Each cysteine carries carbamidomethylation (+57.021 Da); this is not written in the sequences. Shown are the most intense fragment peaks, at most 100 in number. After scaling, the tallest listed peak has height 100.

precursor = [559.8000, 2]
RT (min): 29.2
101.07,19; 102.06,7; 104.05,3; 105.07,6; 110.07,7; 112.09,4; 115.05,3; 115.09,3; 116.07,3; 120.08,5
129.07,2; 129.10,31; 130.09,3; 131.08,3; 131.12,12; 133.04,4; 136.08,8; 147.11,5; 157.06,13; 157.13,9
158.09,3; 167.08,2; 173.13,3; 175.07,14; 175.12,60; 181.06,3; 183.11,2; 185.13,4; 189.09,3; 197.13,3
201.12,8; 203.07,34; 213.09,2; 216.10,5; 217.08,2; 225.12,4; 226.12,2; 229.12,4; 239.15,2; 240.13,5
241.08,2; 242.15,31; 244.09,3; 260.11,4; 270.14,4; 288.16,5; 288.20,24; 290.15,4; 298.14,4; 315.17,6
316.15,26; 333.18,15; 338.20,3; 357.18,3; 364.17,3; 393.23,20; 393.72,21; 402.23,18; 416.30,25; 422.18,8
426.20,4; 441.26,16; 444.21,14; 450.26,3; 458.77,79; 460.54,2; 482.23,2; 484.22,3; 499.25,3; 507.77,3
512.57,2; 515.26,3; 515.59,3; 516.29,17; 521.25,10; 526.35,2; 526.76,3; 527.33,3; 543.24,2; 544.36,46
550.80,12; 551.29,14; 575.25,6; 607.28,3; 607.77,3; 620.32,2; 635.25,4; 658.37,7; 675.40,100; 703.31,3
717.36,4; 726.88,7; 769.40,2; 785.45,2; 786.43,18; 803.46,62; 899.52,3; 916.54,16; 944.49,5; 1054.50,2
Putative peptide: SDLQMQKIR
Match probability: 90%
Alternatives: n/a
Share of listed intensity explained: 70% | Bond coverage: 8 of 8 | Organism: Homo sapiens | Precursor neutral mass: 1117.585 Da
Peak assignments: 101.07: Q immonium, 104.05: M immonium, 112.09: R-17 immonium, 158.09: y(1)-17, 175.07: a(2), 175.12: y(1), 201.12: DL-28 internal, 203.07: b(2), 229.12: DL internal, 242.15: LQ internal, 260.11: QM internal, 288.16: a(3), 288.20: y(2), 298.14: b(3)-18, 316.15: b(3), 338.20: y(5)^2, 357.18: DLQ internal, 393.72: y(6)-17^2, 402.23: y(6)^2, 416.30: y(3), 426.20: b(4)-18, 444.21: b(4), 450.26: y(7)-17^2, 458.77: y(7)^2, 507.77: y(8)-17^2, 516.29: y(8)^2, 526.35: y(4)-18, 544.36: y(4), 550.80: p-18^2, 551.29: p-17^2, 575.25: b(5), 658.37: y(5)-17, 675.40: y(5), 703.31: b(6), 786.43: y(6)-17, 803.46: y(6), 899.52: y(7)-17, 916.54: y(7), 944.49: b(8)

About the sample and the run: Derived from Homo sapiens. Experimental condition: strain: K562; material: nuclear fraction; extract: total protein; method: nanoLC-MS/MS Q Exactive Plus, data-dependent. Protease: trypsin. Fragmentation: HCD.